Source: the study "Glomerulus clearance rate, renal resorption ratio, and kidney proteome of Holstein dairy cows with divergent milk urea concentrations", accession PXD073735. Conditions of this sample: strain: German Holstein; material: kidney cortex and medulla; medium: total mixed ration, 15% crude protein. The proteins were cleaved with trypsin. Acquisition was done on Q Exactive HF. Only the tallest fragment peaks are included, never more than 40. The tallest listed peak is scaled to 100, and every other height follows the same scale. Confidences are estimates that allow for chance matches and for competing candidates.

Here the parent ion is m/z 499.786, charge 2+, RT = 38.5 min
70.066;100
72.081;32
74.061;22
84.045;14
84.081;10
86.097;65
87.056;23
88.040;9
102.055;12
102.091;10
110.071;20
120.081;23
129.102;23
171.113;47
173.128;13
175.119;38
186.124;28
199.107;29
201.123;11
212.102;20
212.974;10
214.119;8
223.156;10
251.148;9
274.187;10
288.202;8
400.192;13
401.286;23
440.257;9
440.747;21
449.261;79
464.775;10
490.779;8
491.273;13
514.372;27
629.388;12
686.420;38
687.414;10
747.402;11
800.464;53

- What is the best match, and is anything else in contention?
  TPNGDILIR
Match confidence: near certain, 99%

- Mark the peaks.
  70.066 → immonium P
449.261 → y8^2
86.097 → immonium L/I
800.464 → y7
171.113 → a2
175.119 → y1
686.420 → y6
199.107 → b2
514.372 → y4
401.286 → y3
87.056 → immonium N
74.061 → a1
440.747 → y8-NH3^2
212.102 → internal PN
491.273 → precursor-NH3^2
440.257 → y8-H2O^2
88.040 → immonium D
490.779 → precursor-H2O^2
288.202 → y2

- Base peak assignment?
  Assignment for m/z 70.066: immonium P, i.e. the immonium ion of proline.

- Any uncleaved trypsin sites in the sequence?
  It has none.